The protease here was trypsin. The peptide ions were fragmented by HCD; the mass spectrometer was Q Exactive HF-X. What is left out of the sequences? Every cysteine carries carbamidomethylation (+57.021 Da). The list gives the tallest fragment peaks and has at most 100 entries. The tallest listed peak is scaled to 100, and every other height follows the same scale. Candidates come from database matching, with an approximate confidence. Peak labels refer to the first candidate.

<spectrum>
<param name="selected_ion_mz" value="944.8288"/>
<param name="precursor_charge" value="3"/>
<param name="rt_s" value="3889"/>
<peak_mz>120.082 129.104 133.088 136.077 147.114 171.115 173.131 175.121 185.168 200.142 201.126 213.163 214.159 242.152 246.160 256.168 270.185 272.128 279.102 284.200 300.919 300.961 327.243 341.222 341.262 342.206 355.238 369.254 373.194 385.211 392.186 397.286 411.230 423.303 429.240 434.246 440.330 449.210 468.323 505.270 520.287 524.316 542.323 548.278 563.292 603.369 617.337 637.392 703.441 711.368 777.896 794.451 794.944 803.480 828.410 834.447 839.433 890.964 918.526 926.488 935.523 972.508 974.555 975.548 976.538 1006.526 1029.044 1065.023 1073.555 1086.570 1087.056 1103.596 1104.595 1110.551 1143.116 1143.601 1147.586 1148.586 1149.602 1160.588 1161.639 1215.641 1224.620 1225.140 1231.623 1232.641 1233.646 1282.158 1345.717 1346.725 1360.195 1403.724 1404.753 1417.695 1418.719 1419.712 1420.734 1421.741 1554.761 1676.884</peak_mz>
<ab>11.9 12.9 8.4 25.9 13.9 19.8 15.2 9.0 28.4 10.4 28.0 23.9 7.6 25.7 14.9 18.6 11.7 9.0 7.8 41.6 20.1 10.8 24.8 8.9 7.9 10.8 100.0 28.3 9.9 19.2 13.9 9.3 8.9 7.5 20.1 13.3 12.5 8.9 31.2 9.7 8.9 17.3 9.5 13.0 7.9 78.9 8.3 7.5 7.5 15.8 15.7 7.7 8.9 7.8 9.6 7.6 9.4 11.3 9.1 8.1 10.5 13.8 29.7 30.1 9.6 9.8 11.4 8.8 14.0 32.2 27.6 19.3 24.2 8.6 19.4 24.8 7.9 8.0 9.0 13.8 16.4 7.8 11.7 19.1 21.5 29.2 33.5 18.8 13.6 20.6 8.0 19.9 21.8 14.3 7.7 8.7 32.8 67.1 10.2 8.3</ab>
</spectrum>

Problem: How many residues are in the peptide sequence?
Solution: It contains 23 residues.

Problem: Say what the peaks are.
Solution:
y17 2+: 1086.57
imm. Y: 136.08
y10: 1231.62
b2: 171.12
y18 2+: 1143.12
b4: 385.21
y20 2+: 1282.16
y12 2+: 777.90
y11: 1417.70
y8: 1073.56
y1: 147.11
y15 2+: 972.51
y9: 1160.59
y3: 434.25
b5: 548.28
y1-H2O: 129.10
b3: 270.19
y19 2+: 1224.62
y16 2+: 1029.04
y14 2+: 890.96
y12: 1554.76
y6: 839.43
y22 2+: 1360.20
y4: 563.29
y19-H2O 2+: 1215.64

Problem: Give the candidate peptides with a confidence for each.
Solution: LGVDYLDLYLIHWASPHYIETWK
Conf.: 99%
Probable second peptide in the scan: TVLDLLEEGNTVPFIAR, charge 2, m/z 944.03; its peaks: y1 175.12, b2 201.13, y2 246.16, b4 429.24, b5 542.32, y5 603.37, y9 974.56, y10 1103.60, y11 1232.64